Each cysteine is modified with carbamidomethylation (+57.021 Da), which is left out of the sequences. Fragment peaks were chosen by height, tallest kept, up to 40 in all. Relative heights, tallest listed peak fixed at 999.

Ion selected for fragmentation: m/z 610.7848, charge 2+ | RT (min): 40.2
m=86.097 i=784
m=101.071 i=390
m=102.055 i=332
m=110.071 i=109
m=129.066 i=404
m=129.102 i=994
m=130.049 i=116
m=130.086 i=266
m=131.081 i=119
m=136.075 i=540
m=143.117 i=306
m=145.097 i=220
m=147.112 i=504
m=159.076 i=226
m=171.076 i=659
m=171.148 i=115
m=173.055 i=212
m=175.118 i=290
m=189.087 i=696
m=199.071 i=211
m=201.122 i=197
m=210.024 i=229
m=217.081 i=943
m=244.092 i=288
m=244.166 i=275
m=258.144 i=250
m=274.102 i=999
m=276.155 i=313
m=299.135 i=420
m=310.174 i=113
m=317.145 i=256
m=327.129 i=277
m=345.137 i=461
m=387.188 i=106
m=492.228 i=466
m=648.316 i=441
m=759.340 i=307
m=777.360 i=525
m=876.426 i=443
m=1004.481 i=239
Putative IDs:
1. TDGAVEGVSEEK: 99%
Calculated monoisotopic mass: 1219.5568 Da; Cleavages seen: 8 of 11; Order not fixed by the main ion series: T1-D2, G7-V8, S9-E10
Ion assignments:
mz,ion
101.071,int(GA-CO)
102.055,E immonium
129.066,int(GA)
129.102,y1-H2O
130.086,y1-NH3
147.112,y1
173.055,int(DG)
189.087,a2
199.071,b2-H2O
217.081,b2
244.092,int(DGA)
258.144,y2-H2O
274.102,b3
276.155,y2
317.145,a4
327.129,b4-H2O
345.137,b4
387.188,y3-H2O
492.228,y4
648.316,y6
777.360,y7
876.426,y8
1004.481,y10

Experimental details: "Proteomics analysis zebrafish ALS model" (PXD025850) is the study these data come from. Taxon: Danio rerio. Sample details: material: whole larvae; time: 6 days post fertilization. Enzymatic digestion was performed using trypsin. Instrument of acquisition: Q Exactive.